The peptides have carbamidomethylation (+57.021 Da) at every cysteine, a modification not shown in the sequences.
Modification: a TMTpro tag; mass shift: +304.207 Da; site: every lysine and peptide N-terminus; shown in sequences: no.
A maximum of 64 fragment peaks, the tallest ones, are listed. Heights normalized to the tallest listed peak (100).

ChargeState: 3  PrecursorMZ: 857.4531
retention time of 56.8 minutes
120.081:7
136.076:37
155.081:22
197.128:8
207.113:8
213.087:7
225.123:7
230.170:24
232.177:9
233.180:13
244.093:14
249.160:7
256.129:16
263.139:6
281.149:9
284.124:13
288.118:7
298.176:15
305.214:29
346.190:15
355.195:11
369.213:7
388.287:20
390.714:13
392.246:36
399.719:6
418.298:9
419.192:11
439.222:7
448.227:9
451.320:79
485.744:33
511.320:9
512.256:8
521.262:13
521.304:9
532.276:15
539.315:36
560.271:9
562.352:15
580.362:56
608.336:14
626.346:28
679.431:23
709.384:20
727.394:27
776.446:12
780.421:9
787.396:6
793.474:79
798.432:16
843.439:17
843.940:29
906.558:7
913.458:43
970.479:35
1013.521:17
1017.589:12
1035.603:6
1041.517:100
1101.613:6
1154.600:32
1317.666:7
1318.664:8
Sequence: SFSTADGAIYAM(+15.99)EINVEK - 0.90
Calculated monoisotopic mass: 2569.3231 Da
Share of listed intensity explained: 67%
Backbone bonds with an ion: 16 of 17
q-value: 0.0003
Protein: Paralemmin A kinase anchor protein (Pakap, A0A8I6A5A3)
Position in protein: 127-144
Order not shown by the fragments: A11-M12
Assigned peaks: 451.320 -> y1+; 580.362 -> y2+; 679.431 -> y3+; 793.474 -> y4+; 906.558 -> y5+; 1035.603 -> y6+; 392.246 -> b1+; 539.315 -> b2+; 626.346 -> b3+; 727.394 -> b4+; 798.432 -> b5+; 913.458 -> b6+; 970.479 -> b7+; 1041.517 -> b8+; 1154.600 -> b9+; 1317.666 -> b10+; 562.352 -> y2-H2O+; 776.446 -> y4-NH3+; 1017.589 -> y6-H2O+; 521.304 -> b2-H2O+; 608.336 -> b3-H2O+; 709.384 -> b4-H2O+; 780.421 -> b5-H2O+; 511.320 -> a2+; 1013.521 -> a8+; 244.093 -> int(ADG); 288.118 -> int(TAD); 120.081 -> Imm-F; 136.076 -> Imm-Y; 305.214 -> intact tag; 1318.664 -> b10+ 13C

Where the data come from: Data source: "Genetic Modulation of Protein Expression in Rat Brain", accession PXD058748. Sample: Rattus norvegicus. Sample details: material: whole brain. Proteolytic enzyme: trypsin. Recorded with HCD fragmentation (instrument: Orbitrap Fusion).